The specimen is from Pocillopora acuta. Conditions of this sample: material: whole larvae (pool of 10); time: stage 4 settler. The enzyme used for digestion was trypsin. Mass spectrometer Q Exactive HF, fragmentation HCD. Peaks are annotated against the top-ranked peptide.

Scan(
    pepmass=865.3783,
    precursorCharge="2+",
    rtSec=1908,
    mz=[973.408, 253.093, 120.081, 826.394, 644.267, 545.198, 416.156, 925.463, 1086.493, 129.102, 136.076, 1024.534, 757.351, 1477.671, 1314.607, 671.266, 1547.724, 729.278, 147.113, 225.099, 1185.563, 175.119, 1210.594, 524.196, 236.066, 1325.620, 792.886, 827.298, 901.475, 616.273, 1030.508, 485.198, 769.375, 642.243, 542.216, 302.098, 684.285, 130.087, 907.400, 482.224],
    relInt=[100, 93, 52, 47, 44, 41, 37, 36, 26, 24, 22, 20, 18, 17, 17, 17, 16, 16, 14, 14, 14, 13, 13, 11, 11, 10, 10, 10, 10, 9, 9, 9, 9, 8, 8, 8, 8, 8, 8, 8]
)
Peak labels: 973.408 y8+, 253.093 b2+, 120.081 imm(F), 644.267 b5+, 545.198 b4+, 416.156 b3+, 1086.493 y9+, 129.102 y1-H2O+, 136.076 imm(Y), 757.351 b6+, 1477.671 y12+, 1314.607 y11+, 147.113 y1+, 225.099 a2+, 1185.563 y10+, 616.273 a5+, 130.087 y1-NH3+, 482.224 y4+
Peptide matches:
#1 DHYEVIPFSC(cam)GYDK - 99%
Modified residues: carbamidomethylation on C10; Mass error: -1.9 ppm; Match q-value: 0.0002; Protein: CUB and zona pellucida-like domain-containing protein 1 (PMEA_00024742, A0AAU9XKK1); Protein positions: 241-254; Observed mass: 1728.742 Da; Order not fixed by the main ion series: D1-H2, P7-C10, G11-D13